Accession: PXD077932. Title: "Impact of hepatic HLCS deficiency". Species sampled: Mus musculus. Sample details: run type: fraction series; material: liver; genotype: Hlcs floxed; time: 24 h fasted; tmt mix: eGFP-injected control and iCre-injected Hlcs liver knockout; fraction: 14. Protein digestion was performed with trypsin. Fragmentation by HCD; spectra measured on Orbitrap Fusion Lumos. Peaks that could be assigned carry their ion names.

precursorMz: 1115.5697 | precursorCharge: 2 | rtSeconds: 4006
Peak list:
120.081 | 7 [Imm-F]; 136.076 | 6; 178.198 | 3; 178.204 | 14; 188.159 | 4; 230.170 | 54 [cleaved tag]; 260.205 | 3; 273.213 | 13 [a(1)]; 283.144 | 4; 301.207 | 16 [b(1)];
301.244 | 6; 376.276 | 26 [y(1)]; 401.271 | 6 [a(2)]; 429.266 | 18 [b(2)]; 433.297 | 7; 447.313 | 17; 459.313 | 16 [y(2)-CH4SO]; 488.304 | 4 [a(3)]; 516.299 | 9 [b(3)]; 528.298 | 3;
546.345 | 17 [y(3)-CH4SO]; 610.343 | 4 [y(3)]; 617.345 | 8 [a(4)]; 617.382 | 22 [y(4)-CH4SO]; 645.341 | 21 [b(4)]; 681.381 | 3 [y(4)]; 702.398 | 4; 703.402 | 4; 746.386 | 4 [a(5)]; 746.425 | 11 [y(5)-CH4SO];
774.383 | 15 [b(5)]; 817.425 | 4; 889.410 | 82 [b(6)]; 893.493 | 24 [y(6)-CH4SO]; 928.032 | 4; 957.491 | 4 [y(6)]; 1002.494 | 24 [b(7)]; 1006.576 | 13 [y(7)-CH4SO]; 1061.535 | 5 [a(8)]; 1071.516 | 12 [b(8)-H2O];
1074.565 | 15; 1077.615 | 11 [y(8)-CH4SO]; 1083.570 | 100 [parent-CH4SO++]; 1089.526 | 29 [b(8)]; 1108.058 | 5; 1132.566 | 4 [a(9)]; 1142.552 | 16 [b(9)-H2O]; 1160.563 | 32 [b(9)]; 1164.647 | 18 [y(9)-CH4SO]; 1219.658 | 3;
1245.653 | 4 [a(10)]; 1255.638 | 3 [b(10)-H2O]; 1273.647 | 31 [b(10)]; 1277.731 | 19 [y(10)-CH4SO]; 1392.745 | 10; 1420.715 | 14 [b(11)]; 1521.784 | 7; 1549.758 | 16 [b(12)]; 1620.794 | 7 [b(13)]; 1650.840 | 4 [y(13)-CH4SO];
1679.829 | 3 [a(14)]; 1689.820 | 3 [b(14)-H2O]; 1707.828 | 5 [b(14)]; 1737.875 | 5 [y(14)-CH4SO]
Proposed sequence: [TMT6plex]-AQSEEDLSALFEASM[Oxidation]K[TMT6plex]
Est. probability: 0.99
Modified residues: a TMT 6/10/11-plex tag on the N-terminus, oxidation on M15 and a TMT 6/10/11-plex tag on K16 | Formula: C90[13C]8H158N20[15N]2O34S | Monoisotopic mass: 2229.1241 Da | Explained intensity: 86% | Protein's organism: Mus musculus | Measured neutral mass: 2229.125 Da